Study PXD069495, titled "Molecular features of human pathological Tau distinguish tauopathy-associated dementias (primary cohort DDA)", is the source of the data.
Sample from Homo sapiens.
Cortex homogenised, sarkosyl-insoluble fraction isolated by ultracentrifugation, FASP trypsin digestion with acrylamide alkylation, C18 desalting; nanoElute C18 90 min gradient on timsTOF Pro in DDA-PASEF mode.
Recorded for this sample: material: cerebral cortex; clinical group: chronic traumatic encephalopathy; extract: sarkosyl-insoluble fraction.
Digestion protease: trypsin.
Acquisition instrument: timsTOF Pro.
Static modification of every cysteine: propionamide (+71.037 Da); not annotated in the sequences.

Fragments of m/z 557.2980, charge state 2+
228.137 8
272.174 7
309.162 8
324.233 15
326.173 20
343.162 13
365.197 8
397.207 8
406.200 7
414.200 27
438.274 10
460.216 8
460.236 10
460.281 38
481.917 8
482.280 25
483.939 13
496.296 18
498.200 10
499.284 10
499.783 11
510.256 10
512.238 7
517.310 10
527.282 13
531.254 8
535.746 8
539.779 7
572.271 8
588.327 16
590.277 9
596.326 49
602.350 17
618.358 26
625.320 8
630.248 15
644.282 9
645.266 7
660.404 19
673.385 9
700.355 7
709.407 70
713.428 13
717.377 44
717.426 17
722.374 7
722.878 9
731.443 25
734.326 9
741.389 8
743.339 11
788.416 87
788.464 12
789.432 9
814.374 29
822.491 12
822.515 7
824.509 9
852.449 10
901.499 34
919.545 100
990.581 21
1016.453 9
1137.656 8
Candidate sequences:
* DPLADLNIKD	confident, 99%
Molecular formula: C48H80N12O18 | Monoisotopic mass: 1112.5714 Da | Precursor mass error: +9.1 ppm | Intensity explained: 27% | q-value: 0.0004 | Measured neutral mass: 1112.581 Da | Termini: one end was not made by the enzyme | Stretches of unproven order: N7-I8, K9-D10
Annotation:
326.173	b3
343.162	internal DLN
397.207	b4
414.200	internal ADLN
499.783	y9²⁺
512.238	b5
602.350	y5
625.320	b6
700.355	y6-NH3
717.377	y6
788.416	y7
852.449	b8
901.499	y8